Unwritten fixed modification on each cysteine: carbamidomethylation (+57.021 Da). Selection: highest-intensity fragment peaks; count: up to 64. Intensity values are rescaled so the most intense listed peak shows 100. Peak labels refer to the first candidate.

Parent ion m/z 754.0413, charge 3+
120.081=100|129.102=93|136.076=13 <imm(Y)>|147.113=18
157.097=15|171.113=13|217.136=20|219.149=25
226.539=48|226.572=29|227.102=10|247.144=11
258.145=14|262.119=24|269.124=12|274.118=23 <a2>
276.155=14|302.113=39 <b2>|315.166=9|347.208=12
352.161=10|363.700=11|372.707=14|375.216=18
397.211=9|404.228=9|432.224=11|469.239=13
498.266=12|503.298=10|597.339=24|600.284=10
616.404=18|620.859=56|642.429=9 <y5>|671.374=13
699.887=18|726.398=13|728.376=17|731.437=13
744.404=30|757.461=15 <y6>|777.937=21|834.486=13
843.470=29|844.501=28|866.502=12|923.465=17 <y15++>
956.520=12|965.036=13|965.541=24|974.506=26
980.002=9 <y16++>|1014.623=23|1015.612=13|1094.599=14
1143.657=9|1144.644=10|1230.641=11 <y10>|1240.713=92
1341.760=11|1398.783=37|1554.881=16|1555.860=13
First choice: DWIYVTDHCEAIDIILQR (probable, 90%)
Modified residues: only the fixed ones; Mass error: +1.2 ppm; Matched intensity: 10%; From protein: dTDP-glucose 4,6-dehydratase (Ferpe_1106, H9UCG7); Residues: 218-235; Organism: Fervidobacterium pennivorans; Observed mass: 2259.102 Da

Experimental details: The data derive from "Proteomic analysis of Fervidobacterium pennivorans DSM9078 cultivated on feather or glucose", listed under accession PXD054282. The sample under study is from Fervidobacterium pennivorans DSM 9078. Sample conditions: strain: DSM 9078; genome: CP003260. Protease: trypsin. MS used: Orbitrap Exploris 480.